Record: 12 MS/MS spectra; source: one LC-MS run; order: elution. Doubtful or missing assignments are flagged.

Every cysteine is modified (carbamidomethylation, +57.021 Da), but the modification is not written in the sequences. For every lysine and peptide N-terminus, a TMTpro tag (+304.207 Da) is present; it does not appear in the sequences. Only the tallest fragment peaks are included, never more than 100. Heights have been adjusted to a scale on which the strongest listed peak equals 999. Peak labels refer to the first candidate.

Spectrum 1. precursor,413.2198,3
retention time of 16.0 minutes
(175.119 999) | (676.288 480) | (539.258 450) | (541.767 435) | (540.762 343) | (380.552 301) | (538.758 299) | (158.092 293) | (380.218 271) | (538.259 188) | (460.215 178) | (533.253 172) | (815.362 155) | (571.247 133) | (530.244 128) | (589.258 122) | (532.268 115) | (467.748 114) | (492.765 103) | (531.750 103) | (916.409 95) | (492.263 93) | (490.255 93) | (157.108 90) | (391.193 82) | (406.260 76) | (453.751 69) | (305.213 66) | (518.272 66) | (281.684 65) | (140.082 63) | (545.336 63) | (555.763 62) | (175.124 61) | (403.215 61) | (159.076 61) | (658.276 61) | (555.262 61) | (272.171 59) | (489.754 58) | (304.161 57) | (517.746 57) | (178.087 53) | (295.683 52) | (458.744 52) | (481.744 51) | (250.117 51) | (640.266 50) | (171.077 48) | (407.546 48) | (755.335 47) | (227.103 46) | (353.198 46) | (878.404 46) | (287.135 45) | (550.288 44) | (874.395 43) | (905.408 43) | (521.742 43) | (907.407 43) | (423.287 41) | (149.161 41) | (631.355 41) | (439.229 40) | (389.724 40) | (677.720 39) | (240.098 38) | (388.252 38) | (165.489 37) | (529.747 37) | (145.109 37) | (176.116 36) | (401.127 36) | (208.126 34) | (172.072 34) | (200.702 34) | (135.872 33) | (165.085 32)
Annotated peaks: y1 +R (175.119), y2 +E (304.161), y3 +S (391.193), y4 +S[Dehydrated] (460.215), y5 +E (589.258), y6 +S (676.288), b1 +T (406.260), b2++ +R (281.684), b4++ +SE (389.724), b6++ +S[Dehydrated]S (467.748), b7++ +E (532.268), y1-H2O (157.108), y1-NH3 (158.092), y2-NH3 (287.135), y5-H2O (571.247), y6-H2O (658.276), y7-NH3 (815.362), b2-NH3 (545.336), b6-H2O++ (458.744), precursor-NH3+++ (407.546), whole tag (305.213)
Call: TRSES[Dehydrated]SER
Certainty: 0.85
Also possible: something unlisted (confidence 0.15)

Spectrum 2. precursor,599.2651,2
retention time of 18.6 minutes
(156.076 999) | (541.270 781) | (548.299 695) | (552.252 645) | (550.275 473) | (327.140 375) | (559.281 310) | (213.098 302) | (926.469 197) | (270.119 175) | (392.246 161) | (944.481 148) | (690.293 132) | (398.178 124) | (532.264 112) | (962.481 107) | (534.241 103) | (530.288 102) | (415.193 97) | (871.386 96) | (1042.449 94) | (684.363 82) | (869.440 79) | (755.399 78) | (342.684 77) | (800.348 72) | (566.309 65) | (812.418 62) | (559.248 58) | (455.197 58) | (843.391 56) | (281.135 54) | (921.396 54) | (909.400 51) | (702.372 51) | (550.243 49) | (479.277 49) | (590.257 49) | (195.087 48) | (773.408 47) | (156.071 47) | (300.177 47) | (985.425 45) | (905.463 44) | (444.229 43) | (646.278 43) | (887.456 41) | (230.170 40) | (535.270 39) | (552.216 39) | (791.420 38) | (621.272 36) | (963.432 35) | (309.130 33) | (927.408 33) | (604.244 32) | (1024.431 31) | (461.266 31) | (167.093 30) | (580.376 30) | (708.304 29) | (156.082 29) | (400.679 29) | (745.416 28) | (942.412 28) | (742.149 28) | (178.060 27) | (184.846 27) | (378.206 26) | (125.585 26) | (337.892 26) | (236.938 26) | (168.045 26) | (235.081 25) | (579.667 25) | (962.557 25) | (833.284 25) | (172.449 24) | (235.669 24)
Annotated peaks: y1 +H (156.076), y2 +G (213.098), y3 +G (270.119), y4 +G (327.140), y5 +A (398.178), y6 +G (455.197), y7 +P (552.252), b1 +S (392.246), b2 +S (479.277), b3 +S[Phospho] (646.278), b5 +PG (800.348), b6 +A (871.386), b8 +GG (985.425), b9 +G (1042.449), y2-H2O (195.087), y4-H2O (309.130), y8-H3PO4 (621.272), y9-H3PO4 (708.304), b2-H2O (461.266), b3-H3PO4 (548.299), b5-H3PO4 (702.372), b6-H3PO4 (773.408), b8-H3PO4 (887.456), b9-H3PO4 (944.481), b9-H2O (1024.431), a6 (843.391), precursor-H3PO4++ (550.275), precursor-H2O++ (590.257)
Call: SSS[Phospho]PGAGGGH
Certainty: 0.98

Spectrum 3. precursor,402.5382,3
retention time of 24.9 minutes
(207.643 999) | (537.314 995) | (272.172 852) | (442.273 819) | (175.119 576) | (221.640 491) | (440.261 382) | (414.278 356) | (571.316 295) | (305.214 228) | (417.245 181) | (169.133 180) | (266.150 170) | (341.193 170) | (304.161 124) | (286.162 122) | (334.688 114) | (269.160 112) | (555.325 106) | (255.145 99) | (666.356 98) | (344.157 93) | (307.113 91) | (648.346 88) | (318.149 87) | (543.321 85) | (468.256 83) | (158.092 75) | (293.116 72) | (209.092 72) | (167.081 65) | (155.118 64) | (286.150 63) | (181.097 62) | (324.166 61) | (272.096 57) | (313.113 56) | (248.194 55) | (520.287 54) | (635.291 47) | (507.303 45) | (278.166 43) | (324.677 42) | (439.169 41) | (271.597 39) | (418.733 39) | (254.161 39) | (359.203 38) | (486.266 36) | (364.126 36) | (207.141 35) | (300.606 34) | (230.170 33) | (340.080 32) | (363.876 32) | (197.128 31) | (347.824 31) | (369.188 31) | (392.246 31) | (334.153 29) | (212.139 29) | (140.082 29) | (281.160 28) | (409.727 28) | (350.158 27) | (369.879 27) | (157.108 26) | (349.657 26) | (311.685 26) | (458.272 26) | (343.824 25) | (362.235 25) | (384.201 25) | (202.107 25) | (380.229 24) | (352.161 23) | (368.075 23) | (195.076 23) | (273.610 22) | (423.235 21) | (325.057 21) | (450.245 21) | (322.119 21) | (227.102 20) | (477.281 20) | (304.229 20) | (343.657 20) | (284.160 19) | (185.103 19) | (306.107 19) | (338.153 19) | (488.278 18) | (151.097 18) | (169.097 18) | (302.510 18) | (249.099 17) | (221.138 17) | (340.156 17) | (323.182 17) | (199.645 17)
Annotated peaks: y1 +R (175.119), y2 +P (272.172), y3 +S[Phospho] (439.169), y5 +PV (635.291), y5++ (318.149), b1 +H (442.273), b1++ (221.640), b2 +E (571.316), b2++ (286.162), b3++ +P (334.688), y1-H2O (157.108), y1-NH3 (158.092), y2-H2O (254.161), y2-NH3 (255.145), y3-H3PO4 (341.193), y4-H3PO4 (440.261), y5-H3PO4 (537.314), y5-H3PO4++ (269.160), y6-H3PO4 (666.356), b5-H3PO4++ (418.733), a1 (414.278), a2 (543.321), precursor-H3PO4+++ (369.879), int(PV-CO) (169.133), int(PV) (197.128), int(EP-H2O) (209.092), int(EP) (227.102), int(PVS[Phospho]) (364.126), whole tag (305.214)
Call: HEPVS[Phospho]PR
Certainty: 0.99

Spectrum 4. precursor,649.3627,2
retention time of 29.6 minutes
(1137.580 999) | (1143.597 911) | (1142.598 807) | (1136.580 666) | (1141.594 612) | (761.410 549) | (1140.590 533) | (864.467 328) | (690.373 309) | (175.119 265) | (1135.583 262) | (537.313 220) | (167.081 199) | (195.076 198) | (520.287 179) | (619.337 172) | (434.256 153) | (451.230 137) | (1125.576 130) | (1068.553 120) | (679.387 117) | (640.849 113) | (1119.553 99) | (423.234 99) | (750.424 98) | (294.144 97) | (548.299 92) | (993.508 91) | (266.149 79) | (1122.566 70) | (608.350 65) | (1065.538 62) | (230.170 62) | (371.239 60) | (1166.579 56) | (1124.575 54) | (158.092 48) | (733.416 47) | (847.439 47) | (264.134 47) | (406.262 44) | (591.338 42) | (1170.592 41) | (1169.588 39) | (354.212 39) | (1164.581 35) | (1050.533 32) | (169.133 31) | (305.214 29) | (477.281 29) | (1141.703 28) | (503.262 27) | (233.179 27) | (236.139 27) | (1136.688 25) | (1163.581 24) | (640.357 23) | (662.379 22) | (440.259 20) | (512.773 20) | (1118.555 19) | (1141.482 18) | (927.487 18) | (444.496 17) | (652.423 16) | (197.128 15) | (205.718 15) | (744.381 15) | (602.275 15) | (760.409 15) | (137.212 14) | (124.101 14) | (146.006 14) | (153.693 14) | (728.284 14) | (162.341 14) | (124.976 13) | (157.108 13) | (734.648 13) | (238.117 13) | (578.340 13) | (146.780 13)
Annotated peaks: y1 +R (175.119), y3 +PV (371.239), y4 +S[Dehydrated] (440.259), y5 +P (537.313), y6 +A (608.350), y7 +A (679.387), y8 +A (750.424), y9 +N (864.467), b1 +E (434.256), b2 +N (548.299), b3 +A (619.337), b4 +A (690.373), b5 +A (761.410), b7 +PS[Dehydrated] (927.487), y1-H2O (157.108), y1-NH3 (158.092), y3-NH3 (354.212), y4-NH3 (423.234), y5-NH3 (520.287), y9-NH3 (847.439), b5-NH3 (744.381), a1 (406.262), a3 (591.338), a4 (662.379), a5 (733.416), precursor-H2O++ (640.357), precursor-NH3++ (640.849), int(APS[Dehydrated]) (238.117), int(PS[Dehydrated]P) (264.134), int(S[Dehydrated]PV) (266.149), whole tag (305.214)
Call: ENAAAPS[Dehydrated]PVR
Certainty: 0.90

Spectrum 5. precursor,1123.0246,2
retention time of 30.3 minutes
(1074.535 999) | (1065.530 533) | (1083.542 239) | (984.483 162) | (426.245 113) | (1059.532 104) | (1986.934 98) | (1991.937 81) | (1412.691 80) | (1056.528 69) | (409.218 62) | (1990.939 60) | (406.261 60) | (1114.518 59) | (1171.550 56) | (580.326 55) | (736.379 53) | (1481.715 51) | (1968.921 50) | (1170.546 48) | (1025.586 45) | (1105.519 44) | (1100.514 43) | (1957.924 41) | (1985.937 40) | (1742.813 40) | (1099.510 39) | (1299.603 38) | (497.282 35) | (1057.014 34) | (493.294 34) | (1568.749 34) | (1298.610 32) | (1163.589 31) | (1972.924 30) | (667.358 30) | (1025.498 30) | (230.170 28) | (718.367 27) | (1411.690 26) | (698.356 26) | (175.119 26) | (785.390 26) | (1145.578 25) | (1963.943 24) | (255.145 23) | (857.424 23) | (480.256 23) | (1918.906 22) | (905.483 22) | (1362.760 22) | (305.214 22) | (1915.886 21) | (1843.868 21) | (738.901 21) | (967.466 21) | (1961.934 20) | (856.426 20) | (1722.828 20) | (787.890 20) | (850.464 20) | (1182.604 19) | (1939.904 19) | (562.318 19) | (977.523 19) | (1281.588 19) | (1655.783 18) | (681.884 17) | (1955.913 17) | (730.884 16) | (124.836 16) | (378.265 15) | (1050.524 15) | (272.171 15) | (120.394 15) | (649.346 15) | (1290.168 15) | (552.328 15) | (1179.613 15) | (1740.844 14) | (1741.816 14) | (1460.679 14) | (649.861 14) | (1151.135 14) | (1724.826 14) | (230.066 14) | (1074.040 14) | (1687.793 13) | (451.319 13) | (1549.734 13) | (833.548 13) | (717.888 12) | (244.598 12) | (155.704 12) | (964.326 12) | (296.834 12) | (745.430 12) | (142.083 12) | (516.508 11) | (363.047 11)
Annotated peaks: y1 +R (175.119), y2 +P (272.171), y4 +PG (426.245), y5 +A (497.282), y7 +SN (698.356), y8 +S (785.390), y9 +A (856.426), y10 +Q (984.483), y11 +D (1099.510), y12 +A (1170.546), y13 +Q (1298.610), y14 +L (1411.690), b1 +T (406.261), b2 +S (493.294), b3 +S (580.326), b4 +S (667.358), y2-NH3 (255.145), y4-NH3 (409.218), y5-NH3 (480.256), y10-NH3 (967.466), y13-NH3 (1281.588), y18-H3PO4 (1741.816), b3-H2O (562.318), b4-H2O (649.346), b5-H3PO4 (736.379), b7-H3PO4 (977.523), b9-H3PO4 (1163.589), a1 (378.265), a3 (552.328), precursor-H3PO4++ (1074.040), precursor-NH3++ (1114.518), whole tag (305.214), y11 isotope (1100.514), y12 isotope (1171.550), y13 isotope (1299.603)
Call: TSSSS[Phospho]LQADQASSNAPGPR
Certainty: 0.95

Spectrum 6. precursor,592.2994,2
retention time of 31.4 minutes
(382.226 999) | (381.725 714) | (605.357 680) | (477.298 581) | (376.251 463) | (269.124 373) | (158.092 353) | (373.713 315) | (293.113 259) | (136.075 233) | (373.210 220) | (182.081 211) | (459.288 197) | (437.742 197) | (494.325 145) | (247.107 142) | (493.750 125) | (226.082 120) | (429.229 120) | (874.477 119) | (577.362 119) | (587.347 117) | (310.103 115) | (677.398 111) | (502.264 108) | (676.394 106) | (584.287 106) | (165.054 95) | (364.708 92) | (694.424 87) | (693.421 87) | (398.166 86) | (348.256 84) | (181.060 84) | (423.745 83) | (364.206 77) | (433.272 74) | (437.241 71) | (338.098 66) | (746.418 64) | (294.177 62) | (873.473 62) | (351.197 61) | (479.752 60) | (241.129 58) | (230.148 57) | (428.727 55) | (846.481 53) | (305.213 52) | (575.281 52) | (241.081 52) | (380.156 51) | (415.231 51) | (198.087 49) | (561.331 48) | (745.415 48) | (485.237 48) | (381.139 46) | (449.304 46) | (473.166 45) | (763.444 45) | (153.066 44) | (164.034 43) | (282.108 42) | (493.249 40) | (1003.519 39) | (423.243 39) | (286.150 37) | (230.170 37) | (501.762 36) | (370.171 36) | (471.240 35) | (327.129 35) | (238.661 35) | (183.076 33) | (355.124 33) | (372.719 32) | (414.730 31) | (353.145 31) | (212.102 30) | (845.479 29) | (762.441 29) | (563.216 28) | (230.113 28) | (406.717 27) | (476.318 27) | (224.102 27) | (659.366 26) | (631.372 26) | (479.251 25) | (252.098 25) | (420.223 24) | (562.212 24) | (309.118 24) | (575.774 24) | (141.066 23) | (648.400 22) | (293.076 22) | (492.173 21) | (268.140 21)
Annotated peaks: y1 +Y (182.081), b1 +A (376.251), b2 +T (477.298), b3 +Q (605.357), b4 +A (676.394), b5 +S[Dehydrated] (745.415), b6 +Q (873.473), y2-H2O (293.113), y5-NH3 (562.212), b2-H2O (459.288), b3-H2O (587.347), b4-NH3 (659.366), a1 (348.256), a2 (449.304), a3 (577.362), a4 (648.400), a6 (845.479), int(QAS[Dehydrated]) (269.124), int(S[Dehydrated]QE-H2O) (309.118), int(S[Dehydrated]QE) (327.129), int(TQAS[Dehydrated]) (370.171), int(AS[Dehydrated]QE) (398.166), imm Y (136.075), whole tag (305.213)
Call: ATQAS[Dehydrated]QEY
Certainty: 0.90

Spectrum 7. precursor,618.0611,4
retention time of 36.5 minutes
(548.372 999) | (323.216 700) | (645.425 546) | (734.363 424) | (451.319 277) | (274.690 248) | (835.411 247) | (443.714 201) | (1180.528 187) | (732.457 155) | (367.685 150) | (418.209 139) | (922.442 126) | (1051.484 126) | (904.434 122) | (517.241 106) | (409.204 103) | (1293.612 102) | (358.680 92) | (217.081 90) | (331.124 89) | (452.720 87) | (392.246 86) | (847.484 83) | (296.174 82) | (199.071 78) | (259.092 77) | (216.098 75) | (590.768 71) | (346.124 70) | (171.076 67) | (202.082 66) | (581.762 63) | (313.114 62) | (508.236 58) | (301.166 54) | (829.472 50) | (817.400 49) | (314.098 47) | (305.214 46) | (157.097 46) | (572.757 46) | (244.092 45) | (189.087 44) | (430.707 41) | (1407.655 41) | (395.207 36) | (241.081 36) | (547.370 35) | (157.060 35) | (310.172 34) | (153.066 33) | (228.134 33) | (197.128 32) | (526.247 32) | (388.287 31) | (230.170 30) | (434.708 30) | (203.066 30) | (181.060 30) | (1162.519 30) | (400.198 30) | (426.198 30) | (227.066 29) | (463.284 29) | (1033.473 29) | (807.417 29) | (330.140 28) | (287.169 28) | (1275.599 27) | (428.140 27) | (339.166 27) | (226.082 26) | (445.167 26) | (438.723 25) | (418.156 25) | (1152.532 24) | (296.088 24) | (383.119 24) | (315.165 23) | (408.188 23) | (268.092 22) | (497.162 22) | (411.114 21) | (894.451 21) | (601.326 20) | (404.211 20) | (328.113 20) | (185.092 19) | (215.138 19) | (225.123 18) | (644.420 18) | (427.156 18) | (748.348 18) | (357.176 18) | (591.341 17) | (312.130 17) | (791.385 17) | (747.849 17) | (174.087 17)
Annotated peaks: y1 +K (451.319), y2 +P (548.372), y2++ (274.690), y3 +P (645.425), y3++ (323.216), y4 +S (732.457), y5 +D (847.484), b1 +S (392.246), b2 +A (463.284), b5 +S[Dehydrated]SD (734.363), b6 +T (835.411), b7 +S (922.442), b8 +E (1051.484), b9 +E (1180.528), b10 +L (1293.612), b11 +N (1407.655), y5-H2O (829.472), b4-H2O (601.326), b6-H2O (817.400), b7-H2O (904.434), b8-H2O (1033.473), b9-H2O (1162.519), b10-H2O (1275.599), a6 (807.417), a7 (894.451), a9 (1152.532), int(S[Dehydrated]S) (157.060), int(SP-CO) (157.097), int(TS-H2O) (171.076), int(NS-CO) (174.087), int(SP) (185.092), int(TS) (189.087), int(DT-H2O) (199.071), int(NS) (202.082), int(SD) (203.066), int(SQ) (216.098), int(DT) (217.081), int(LN) (228.134), int(EE-H2O) (241.081), int(QD) (244.092), int(EE) (259.092), int(NSQ-H2O) (312.130), int(SQD-H2O) (313.114), int(LNS) (315.165), int(SEE-H2O) (328.113), int(NSQ) (330.140), int(SQD) (331.124), int(ELN-H2O) (339.166), int(SEE) (346.124), int(ELN) (357.176), int(SQDS) (418.156), int(NSQD) (445.167), whole tag (305.214)
Call: SAS[Dehydrated]SDTSEELNSQDSPPK
Certainty: 0.45
Also possible: SASS[Dehydrated]DTSEELNSQDSPPK (confidence 0.45)

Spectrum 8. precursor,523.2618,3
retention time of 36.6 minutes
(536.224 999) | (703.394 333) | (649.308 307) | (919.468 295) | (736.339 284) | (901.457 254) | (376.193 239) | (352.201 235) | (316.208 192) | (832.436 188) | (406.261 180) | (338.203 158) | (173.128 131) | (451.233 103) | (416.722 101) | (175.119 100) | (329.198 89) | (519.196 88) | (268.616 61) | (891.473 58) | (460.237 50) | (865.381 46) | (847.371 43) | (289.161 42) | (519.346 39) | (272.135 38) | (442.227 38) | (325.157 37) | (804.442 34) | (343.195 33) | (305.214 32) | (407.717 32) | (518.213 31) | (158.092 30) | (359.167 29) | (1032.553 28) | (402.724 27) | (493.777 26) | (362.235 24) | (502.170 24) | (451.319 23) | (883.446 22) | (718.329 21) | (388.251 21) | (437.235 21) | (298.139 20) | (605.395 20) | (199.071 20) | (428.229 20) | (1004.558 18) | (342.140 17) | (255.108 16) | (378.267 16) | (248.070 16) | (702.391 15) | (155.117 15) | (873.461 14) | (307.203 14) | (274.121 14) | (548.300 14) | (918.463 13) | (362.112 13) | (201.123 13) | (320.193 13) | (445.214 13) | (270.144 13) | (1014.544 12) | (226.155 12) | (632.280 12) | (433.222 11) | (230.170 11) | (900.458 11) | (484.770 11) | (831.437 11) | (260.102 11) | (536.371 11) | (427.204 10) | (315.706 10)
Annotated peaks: y1 +R (175.119), y2 +N (289.161), y3 +S (376.193), y4 +C (536.224), y4++ (268.616), y5 +I (649.308), y5++ (325.157), y6 +S (736.339), y7 +E (865.381), b1 +T (406.261), b2 +L (519.346), b4 +S[Dehydrated]D (703.394), b5 +E (832.436), b6 +S (919.468), b7 +I (1032.553), y1-NH3 (158.092), y2-NH3 (272.135), y3-NH3 (359.167), y4-H2O (518.213), y4-NH3 (519.196), y4-NH3++ (260.102), y5-NH3 (632.280), y6-H2O (718.329), y7-H2O (847.371), b6-H2O (901.457), b7-H2O (1014.544), a1 (378.267), a5 (804.442), a6 (891.473), a7 (1004.558), int(SI-CO) (173.128), int(SI) (201.123), int(CS) (248.070), int(IC) (274.121), int(LS[Dehydrated]D) (298.139), int(CSN) (362.112), whole tag (305.214)
Call: TLS[Dehydrated]DESICSNR
Certainty: 0.85
Also possible: something unlisted (confidence 0.15)

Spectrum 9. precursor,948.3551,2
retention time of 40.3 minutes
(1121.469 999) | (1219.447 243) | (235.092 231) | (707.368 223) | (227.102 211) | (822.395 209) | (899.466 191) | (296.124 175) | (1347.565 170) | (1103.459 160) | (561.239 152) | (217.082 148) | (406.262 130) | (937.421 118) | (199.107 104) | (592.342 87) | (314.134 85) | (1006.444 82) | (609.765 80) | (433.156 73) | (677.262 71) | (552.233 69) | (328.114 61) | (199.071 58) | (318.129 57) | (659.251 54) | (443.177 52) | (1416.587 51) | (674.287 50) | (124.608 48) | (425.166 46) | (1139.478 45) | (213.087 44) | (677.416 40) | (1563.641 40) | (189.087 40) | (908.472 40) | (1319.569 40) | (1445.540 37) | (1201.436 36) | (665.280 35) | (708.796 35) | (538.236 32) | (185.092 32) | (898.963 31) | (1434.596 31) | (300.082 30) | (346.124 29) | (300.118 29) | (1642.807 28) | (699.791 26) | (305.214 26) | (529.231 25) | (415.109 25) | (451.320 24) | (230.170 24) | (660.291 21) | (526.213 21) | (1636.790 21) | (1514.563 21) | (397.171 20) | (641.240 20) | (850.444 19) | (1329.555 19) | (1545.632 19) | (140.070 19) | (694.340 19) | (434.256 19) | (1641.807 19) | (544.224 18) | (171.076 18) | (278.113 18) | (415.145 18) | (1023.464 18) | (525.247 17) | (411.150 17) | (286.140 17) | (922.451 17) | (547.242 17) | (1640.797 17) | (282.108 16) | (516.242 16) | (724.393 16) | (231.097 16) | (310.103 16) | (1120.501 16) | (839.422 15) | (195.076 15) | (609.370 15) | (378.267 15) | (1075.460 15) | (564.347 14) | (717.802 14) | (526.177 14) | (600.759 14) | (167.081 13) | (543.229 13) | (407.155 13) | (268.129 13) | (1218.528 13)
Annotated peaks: y2 +TD (235.092), y6 (677.262), b1 +T (406.262), b2 +W (592.342), b3 +D (707.368), b4 +D (822.395), b5 +D (937.421), b7 +S[Phospho]D (1219.447), b9 +PE (1445.540), y2-H2O (217.082), y3-H2O (346.124), y4-H2O (433.156), y6-H2O (659.251), b6-H3PO4 (1006.444), b7-H3PO4 (1121.469), b7-H2O (1201.436), b8-H3PO4 (1218.528), b9-H3PO4 (1347.565), b10-H3PO4 (1434.596), b10-H2O (1514.563), b11-H3PO4 (1563.641), a1 (378.267), a2 (564.347), int(DP-CO) (185.092), int(PE-CO) (199.107), int(DP) (213.087), int(PE) (227.102), int(ET) (231.097), int(PES-H2O) (296.124), int(SET-H2O) (300.118), int(PES) (314.134), int(SET) (318.129), int(PESE) (443.177), int(PESET) (544.224), whole tag (305.214)
Call: TWDDDS[Phospho]DPESETD
Certainty: 0.99

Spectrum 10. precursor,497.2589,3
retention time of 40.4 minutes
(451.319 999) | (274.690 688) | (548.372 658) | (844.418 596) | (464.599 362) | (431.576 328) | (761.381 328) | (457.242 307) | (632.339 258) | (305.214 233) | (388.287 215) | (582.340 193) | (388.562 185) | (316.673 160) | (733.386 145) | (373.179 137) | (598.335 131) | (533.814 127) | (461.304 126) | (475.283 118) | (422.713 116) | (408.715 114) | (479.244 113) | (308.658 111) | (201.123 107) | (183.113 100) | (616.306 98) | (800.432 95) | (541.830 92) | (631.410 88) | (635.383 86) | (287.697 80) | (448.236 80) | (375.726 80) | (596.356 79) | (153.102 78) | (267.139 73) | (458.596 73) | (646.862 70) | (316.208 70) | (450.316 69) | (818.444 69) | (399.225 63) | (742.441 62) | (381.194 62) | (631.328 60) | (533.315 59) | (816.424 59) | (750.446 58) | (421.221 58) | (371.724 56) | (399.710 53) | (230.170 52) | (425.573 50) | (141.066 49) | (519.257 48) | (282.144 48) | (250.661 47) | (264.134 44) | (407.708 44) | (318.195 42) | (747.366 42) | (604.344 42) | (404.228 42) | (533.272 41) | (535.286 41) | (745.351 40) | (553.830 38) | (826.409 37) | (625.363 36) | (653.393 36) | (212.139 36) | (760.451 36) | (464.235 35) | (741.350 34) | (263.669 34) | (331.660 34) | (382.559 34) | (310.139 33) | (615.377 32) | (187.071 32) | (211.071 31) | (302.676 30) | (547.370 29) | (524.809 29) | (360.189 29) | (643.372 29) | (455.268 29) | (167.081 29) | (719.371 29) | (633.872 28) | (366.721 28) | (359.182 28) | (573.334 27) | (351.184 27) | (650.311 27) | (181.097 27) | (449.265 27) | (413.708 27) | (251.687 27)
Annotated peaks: y1 +K (451.319), y2 +T[Phospho] (632.339), y2++ (316.673), y3 +T (733.386), y5++ +HG (464.235), y7-H2O++ (519.257), whole tag (305.214)
Call: EAGHGTT[Phospho]K as its M+1 isotope
Certainty: 0.65
Also possible: something unlisted (confidence 0.35)

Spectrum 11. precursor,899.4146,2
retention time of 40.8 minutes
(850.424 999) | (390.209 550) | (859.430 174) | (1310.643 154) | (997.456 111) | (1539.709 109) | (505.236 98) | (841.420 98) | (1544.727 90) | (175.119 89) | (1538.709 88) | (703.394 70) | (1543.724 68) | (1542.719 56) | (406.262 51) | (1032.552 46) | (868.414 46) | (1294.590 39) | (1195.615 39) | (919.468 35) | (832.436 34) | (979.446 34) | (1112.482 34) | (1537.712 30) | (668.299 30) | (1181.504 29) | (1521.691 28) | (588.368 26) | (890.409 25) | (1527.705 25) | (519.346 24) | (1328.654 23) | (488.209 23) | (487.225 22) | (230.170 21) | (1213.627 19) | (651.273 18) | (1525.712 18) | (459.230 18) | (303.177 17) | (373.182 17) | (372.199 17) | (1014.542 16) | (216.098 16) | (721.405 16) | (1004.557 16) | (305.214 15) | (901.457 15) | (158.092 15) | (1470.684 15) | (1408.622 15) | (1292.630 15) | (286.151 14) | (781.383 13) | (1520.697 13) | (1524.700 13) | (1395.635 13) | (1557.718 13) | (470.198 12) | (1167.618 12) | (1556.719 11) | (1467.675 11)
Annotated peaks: y1 +R (175.119), y2 +Q (303.177), y3 +S (390.209), y4 +N[Deamidated] (505.236), b1 +T (406.262), b2 +L (519.346), b4 +SD (721.405), b9 (1408.622), y1-NH3 (158.092), y2-NH3 (286.151), y3-H2O (372.199), y3-NH3 (373.182), y4-H2O (487.225), y4-NH3 (488.209), b3-H2O (588.368), b4-H2O (703.394), b5-H2O (832.436), b6-H2O (919.468), b7-H2O (1032.552), precursor-H3PO4++ (850.424), precursor-H2O++ (890.409), int(SQ) (216.098), whole tag (305.214)
Call: TLSDESIY[Phospho]N[Deamidated]SQR
Certainty: 0.70
Also possible: something unlisted (confidence 0.30)

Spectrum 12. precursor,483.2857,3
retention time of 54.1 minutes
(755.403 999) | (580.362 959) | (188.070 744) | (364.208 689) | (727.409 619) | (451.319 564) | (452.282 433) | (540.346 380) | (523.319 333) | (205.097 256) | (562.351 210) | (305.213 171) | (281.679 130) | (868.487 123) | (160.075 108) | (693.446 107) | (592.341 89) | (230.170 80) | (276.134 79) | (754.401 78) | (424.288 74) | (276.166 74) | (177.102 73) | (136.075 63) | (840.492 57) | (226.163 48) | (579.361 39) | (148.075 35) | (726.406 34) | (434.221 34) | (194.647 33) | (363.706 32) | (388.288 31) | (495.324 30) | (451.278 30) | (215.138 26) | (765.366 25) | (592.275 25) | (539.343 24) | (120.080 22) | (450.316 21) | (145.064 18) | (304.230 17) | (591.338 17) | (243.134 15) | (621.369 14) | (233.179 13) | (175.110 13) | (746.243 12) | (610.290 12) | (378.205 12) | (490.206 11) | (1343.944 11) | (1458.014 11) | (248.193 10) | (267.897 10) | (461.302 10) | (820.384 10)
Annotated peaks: y1 +K (451.319), y1++ (226.163), y2 +E (580.362), y3 +I (693.446), b1 +F (452.282), b2 +A (523.319), b3 +S[Dehydrated] (592.341), b4 +Y (755.403), b5 +I (868.487), y2-H2O (562.351), y2-H2O++ (281.679), a1 (424.288), a2 (495.324), a4 (727.409), a5 (840.492), int(IE-CO) (215.138), int(IE) (243.134), imm F (120.080), imm Y (136.075), whole tag (305.213)
Call: FAS[Dehydrated]YIEK
Certainty: 0.90

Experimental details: Sampled organism(s): Homo sapiens. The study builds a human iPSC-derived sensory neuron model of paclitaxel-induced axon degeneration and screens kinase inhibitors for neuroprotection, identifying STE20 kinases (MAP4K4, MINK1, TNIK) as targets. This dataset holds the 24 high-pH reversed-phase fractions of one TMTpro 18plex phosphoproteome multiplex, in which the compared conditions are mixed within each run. Recorded for this sample: run type: fraction series; extract: Fe-NTA phosphopeptide enrichment; fraction: 7. The digesting enzyme was trypsin. Setup: Orbitrap Ascend, HCD.